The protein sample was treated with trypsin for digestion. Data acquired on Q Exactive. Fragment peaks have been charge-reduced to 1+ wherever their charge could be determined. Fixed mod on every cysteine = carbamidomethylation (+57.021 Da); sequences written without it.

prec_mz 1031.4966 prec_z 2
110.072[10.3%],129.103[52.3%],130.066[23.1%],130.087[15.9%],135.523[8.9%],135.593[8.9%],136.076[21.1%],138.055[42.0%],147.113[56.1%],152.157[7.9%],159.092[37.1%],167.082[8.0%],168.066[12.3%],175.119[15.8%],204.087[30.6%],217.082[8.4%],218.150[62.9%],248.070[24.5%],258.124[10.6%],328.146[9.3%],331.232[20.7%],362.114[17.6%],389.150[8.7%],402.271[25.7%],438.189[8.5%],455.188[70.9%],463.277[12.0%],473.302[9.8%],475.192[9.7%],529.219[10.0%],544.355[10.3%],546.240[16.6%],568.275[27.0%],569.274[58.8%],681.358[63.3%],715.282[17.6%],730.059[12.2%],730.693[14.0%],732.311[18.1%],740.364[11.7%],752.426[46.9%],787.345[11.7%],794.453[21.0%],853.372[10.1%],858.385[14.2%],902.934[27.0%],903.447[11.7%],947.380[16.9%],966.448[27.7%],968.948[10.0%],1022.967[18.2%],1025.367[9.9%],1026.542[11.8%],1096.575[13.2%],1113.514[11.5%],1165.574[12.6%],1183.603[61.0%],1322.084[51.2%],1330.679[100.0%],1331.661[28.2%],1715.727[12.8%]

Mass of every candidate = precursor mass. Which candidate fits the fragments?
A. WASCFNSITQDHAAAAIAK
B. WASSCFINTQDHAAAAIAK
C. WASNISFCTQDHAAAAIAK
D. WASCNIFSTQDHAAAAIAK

Result: D, WASCNIFSTQDHAAAAIAK. Matched b and y ions by option: 9 for A, 9 for B, 9 for C and 12 for D.

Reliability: firm
Fragment assignments: y1 = 147.11, y2 = 218.15, y3 = 331.23, y4 = 402.27, y5 = 473.30, y6 = 544.36, y11 = 1096.58, y12 = 1183.60, y13 = 1330.68, y17²⁺ = 902.93, b2 = 258.12, b6 = 732.31, y1-H2O = 129.10, y1-NH3 = 130.09, b6-NH3 = 715.28, precursor-NH3²⁺ = 1022.97, internal SCN = 362.11, immonium H = 110.07, immonium W = 159.09